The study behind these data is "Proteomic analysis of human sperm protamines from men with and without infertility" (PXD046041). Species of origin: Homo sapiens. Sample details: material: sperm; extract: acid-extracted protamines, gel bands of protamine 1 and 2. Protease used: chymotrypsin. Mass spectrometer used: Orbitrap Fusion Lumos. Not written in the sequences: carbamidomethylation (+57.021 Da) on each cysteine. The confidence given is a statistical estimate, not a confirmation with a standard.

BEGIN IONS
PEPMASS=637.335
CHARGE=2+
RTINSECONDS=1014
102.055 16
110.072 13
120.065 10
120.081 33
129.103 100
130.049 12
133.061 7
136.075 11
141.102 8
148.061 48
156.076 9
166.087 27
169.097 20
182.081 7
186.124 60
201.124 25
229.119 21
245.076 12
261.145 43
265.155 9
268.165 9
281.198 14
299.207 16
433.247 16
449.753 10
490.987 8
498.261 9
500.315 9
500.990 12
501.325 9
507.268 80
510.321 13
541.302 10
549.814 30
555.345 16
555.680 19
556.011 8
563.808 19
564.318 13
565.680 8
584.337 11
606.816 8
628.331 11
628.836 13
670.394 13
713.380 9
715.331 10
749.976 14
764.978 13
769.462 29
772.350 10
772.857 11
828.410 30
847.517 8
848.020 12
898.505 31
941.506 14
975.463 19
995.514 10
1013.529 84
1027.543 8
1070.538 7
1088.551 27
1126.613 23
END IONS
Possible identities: {"GKLGKDAVEDLE": 0.99}
Modifications: none
Monoisotopic mass: 1272.6561 Da
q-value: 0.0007
Protein: Dermcidin (DCD, P81605)
Location: 81-92
Organism: Homo sapiens
Precursor neutral mass: 1272.655 Da
Termini: one end was not made by the enzyme
Fragment ions:
imm. E: 102.055
y1-H2O: 130.049
y1: 148.061
b2-NH3: 169.097
b2: 186.124
int(VE-CO): 201.124
int(VE): 229.119
int(ED): 245.076
y2: 261.145
b3-H2O: 281.198
b3: 299.207
b9^2: 449.753
b10-H2O^2: 498.261
b10^2: 507.268
b11^2: 563.808
parent-H2O^2: 628.331
parent-H2O^2 13C: 628.836
b7: 670.394
b8: 769.462
b9: 898.505
y9: 975.463
b10-H2O: 995.514
b10: 1013.529
y10-H2O: 1070.538
y10: 1088.551
b11: 1126.613